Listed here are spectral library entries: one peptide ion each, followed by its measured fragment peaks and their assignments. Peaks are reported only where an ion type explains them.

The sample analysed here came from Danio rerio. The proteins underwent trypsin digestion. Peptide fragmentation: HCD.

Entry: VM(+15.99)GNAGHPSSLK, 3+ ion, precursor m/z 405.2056
129.103 661 y1-H2O
130.087 409 y1-NH3
147.113 456 y1
172.072 193 GN internal
183.113 147 b2-CH4SO
205.065 161 M(+15.99)G internal
254.115 118 PSS-H2O internal
260.198 76 y2
266.160 200 y5++
272.125 126 PSS internal
334.692 116 y6++
347.230 93 y3
363.202 195 y7++
385.210 84 PSSL internal
398.720 127 y8++
434.261 223 y4
482.238 129 b6-CH4SO
484.253 151 y10++
513.305 115 y5-H2O
525.772 148 y11-CH4SO++
531.315 999 y5
557.770 84 y11++
668.378 82 y6
725.396 292 y7
796.434 172 y8
Confidence: very high, 99%

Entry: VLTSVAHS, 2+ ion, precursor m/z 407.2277
86.097 999 immonium L/I
110.072 251 immonium H
185.165 689 a2
189.088 38 TS internal
209.104 103 AH internal
213.160 202 b2
225.099 123 y2-H2O
243.109 413 y2
270.145 47 TSV-H2O internal
288.157 38 TSV internal
296.137 60 y3-H2O
314.147 152 y3
348.690 53 y7-H2O++
359.195 39 TSVA internal
395.204 35 y4-H2O
413.216 55 y4
500.249 123 y5
583.287 70 y6-H2O
601.295 335 y6
696.368 43 y7-H2O
714.381 92 y7
Confidence: very high, 99%

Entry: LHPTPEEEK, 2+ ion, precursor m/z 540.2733
129.103 87 y1-H2O
130.087 41 y1-NH3
147.113 60 y1
171.113 28 PT-CO internal
199.108 56 PT internal
223.156 369 a2
227.103 66 PE internal
251.151 999 b2
258.145 44 y2-H2O
276.156 56 y2
356.146 126 PEE internal
387.188 58 y3-H2O
405.199 56 y3
415.199 37 y7++
425.204 33 PTPE internal
457.193 31 TPEE internal
474.725 37 y8-H2O++
483.731 88 y8++
485.189 119 PEEE internal
554.247 68 PTPEE internal
613.283 51 y5-H2O
631.295 711 y5
683.289 68 PTPEEE internal
714.335 27 y6-H2O
732.343 105 y6
811.385 104 y7-H2O
829.396 860 y7
Confidence: very high, 99%

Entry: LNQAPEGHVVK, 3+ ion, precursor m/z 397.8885
129.103 251 y1-H2O
130.087 235 y1-NH3
147.113 430 y1
199.109 87 PE-CO internal
200.140 111 a2
211.108 242 b2-NH3
227.104 132 PE internal
228.135 202 b2
243.109 445 NQ internal
246.182 193 y2
294.157 137 GHV internal
314.147 156 NQA internal
339.168 95 b3-NH3
356.194 101 b3
383.218 995 y7++
418.736 96 y8++
421.184 309 PEGH internal
474.255 96 y9-NH3++
520.253 401 PEGHV internal
539.331 366 y5
619.322 305 PEGHVV internal
668.375 373 y6
765.427 999 y7
836.465 270 y8
Confidence: very high, 99%